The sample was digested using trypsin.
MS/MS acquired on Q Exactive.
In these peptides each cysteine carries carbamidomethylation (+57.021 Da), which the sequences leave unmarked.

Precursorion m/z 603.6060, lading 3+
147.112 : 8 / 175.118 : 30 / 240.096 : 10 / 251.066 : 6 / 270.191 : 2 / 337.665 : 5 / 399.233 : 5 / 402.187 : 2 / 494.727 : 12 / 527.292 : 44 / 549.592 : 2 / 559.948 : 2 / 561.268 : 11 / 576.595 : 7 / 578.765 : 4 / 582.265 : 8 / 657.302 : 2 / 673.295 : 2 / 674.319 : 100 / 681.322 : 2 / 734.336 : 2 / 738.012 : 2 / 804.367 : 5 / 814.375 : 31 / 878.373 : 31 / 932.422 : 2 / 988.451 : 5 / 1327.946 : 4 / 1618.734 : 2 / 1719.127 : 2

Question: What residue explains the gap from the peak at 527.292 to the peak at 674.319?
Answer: The spacing comes out at 147.027. That corresponds to methionine (M) with oxidation, residue mass 147.035.

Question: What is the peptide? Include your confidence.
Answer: RLEQM[+15.9949]EQGM[+15.9949]AGQNER, probability 99%

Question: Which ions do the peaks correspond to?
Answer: 175.118 is y1, 270.191 is b2, 337.665 is b5 2+, 399.233 is b3, 402.187 is b6 2+, 494.727 is b8 2+, 527.292 is b4, 582.265 is precursor-CH4SO 3+, 657.302 is b5-NH3, 674.319 is b5, 814.375 is y8-CH4SO, 878.373 is y8, 988.451 is b8